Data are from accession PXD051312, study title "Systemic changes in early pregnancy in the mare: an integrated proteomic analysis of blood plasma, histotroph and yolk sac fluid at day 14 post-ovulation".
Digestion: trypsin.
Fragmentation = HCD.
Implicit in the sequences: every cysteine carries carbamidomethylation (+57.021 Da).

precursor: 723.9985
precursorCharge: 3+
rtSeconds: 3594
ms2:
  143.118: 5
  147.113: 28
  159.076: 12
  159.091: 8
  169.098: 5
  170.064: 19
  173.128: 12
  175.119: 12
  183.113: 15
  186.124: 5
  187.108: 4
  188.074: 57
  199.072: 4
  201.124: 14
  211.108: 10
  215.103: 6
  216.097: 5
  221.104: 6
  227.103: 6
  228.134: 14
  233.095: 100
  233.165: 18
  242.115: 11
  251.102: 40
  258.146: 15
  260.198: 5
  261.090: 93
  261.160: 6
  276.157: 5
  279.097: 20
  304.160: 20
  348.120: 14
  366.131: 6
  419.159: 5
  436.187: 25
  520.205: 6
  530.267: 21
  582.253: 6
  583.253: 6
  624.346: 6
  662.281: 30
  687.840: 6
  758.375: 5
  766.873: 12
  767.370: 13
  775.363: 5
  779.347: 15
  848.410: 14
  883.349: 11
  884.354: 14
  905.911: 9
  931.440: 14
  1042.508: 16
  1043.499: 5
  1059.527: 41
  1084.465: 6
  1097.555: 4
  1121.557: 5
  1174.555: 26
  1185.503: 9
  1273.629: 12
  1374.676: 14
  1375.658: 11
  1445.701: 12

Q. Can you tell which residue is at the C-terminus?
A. Lysine, written K.

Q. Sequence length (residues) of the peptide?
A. Number of residues: 18.

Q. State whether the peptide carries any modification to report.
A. None to report.

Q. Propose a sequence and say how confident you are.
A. MEVDYSATVDQRLPECEK - 0.99

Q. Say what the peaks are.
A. 233.095 -> a2; 261.090 -> b2; 1059.527 -> y8; 251.102 -> internal-YS; 662.281 -> y5; 147.113 -> y1; 1174.555 -> y9; 436.187 -> y3; 530.267 -> y8^2; 279.097 -> internal-DY; 1042.508 -> y8-NH3; 183.113 -> internal-TV-H2O; 258.146 -> y2-H2O; 1374.676 -> y11; 201.124 -> internal-TV; 848.410 -> y14^2; 348.120 -> internal-DYS-H2O; 767.370 -> y13^2 13C; 1273.629 -> y10; 1445.701 -> y12; 173.128 -> internal-TV-CO; 159.076 -> internal-SA; 766.873 -> y13^2; 905.911 -> y15^2; 215.103 -> internal-VD; 227.103 -> internal-PE; 366.131 -> internal-DYS; 687.840 -> y11^2; 419.159 -> y3-NH3; 276.157 -> y2; 775.363 -> y6; 187.108 -> internal-VD-CO

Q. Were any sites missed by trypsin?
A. It contains 1, located after R12.

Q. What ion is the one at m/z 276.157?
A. That peak, m/z 276.157, is y2: the last 2 residues (EK), charge 1+.